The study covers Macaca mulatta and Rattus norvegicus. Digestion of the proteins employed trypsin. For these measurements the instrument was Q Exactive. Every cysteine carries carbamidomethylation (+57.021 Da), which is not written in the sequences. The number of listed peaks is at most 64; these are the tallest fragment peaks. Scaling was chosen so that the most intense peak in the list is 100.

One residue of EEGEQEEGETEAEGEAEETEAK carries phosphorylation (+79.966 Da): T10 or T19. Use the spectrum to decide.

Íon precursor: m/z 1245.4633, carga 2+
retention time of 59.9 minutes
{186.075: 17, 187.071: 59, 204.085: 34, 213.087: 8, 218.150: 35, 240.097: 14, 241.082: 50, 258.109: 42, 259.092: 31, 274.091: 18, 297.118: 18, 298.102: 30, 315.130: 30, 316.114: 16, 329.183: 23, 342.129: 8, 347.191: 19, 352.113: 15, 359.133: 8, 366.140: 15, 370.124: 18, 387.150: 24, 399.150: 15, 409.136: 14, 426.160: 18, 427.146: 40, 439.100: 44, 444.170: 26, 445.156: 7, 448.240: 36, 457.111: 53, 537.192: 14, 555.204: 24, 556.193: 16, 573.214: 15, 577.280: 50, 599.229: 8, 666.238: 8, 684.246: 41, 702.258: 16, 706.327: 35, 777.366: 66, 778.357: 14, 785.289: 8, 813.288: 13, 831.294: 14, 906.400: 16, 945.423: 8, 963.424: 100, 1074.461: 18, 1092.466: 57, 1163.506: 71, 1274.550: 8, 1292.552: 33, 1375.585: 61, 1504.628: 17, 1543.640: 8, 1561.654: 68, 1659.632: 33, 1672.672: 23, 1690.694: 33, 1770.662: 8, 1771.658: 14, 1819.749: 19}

What is seen for y7 at 777.366, y9 at 963.424 and y11 at 1163.506 fits T10 and does not fit T19. The modification sits at T10, so the peptide is EEGEQEEGET[Phospho]EAEGEAEETEAK.

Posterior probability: 99%
Annotation: [(187.071, "EG internal"), (218.150, "y2"), (240.097, "EQ-H2O internal"), (241.082, "b2-H2O"), (258.109, "EQ internal"), (259.092, "b2"), (297.118, "GEQ-H2O internal"), (298.102, "b3-H2O"), (315.130, "GEQ internal"), (316.114, "b3"), (329.183, "y3-H2O"), (347.191, "y3"), (387.150, "EQE internal"), (427.146, "b4-H2O"), (444.170, "EGEQ internal"), (445.156, "b4"), (448.240, "y4"), (555.204, "b5-H2O"), (556.193, "b5-NH3"), (573.214, "b5"), (577.280, "y5"), (684.246, "b6-H2O"), (702.258, "b6"), (706.327, "y6"), (777.366, "y7"), (813.288, "b7-H2O"), (831.294, "b7"), (906.400, "y8"), (945.423, "y9-H2O"), (963.424, "y9"), (1074.461, "y10-H2O"), (1092.466, "y10"), (1163.506, "y11"), (1274.550, "y12-H2O"), (1292.552, "y12"), (1375.585, "y13-H3PO4"), (1504.628, "y14-H3PO4"), (1561.654, "y15-H3PO4"), (1659.632, "y15"), (1690.694, "y16-H3PO4"), (1770.662, "y16-H2O"), (1771.658, "y16-NH3"), (1819.749, "y17-H3PO4")]